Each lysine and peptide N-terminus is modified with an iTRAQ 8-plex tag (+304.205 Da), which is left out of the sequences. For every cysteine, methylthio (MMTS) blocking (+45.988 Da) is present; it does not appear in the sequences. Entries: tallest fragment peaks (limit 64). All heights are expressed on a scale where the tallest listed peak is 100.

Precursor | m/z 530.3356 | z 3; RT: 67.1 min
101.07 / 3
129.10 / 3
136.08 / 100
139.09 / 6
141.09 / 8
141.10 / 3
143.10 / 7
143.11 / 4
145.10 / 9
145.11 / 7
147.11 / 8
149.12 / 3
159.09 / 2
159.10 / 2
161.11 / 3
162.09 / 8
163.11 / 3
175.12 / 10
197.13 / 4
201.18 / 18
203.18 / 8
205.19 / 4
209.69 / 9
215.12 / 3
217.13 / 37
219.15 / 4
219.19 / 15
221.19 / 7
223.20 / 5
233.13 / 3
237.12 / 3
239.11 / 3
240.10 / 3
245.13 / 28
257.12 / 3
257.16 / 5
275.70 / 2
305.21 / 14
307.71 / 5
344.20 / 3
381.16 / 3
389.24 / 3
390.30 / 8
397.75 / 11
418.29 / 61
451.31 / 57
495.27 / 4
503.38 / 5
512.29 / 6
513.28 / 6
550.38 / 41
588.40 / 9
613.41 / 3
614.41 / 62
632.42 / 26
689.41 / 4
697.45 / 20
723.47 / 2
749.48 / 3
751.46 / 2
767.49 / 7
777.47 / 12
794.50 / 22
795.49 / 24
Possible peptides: {"LLTYPFVK": "firm"}
Theoretical neutral mass: 1587.9850 Da
Error: -0.0 ppm
Intensity explained: 70%
Cleavages seen: 6 of 7
Neutral mass: 1587.985 Da
Annotation: 136.08 -> Y immonium, 217.13 -> int PF-CO, 245.13 -> int PF, 275.70 -> y2++, 305.21 -> tag ion, 344.20 -> int PFV, 389.24 -> y4-NH3++, 390.30 -> a1, 397.75 -> y4++, 418.29 -> b1, 451.31 -> y1, 503.38 -> a2, 550.38 -> y2, 614.41 -> b3-H2O, 632.42 -> b3, 697.45 -> y3, 767.49 -> a4, 777.47 -> b4-H2O, 794.50 -> y4, 795.49 -> b4

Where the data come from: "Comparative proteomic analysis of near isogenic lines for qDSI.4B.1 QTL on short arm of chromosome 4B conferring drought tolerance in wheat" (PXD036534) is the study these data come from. The sample under study is from Triticum aestivum. The sample: strain: near-isogenic line pair qDSI.4B.1-8; material: flag leaf; time: 7 days after anthesis; fraction: 8. Cleavage enzyme: trypsin. The instrument in this experiment was Q Exactive HF.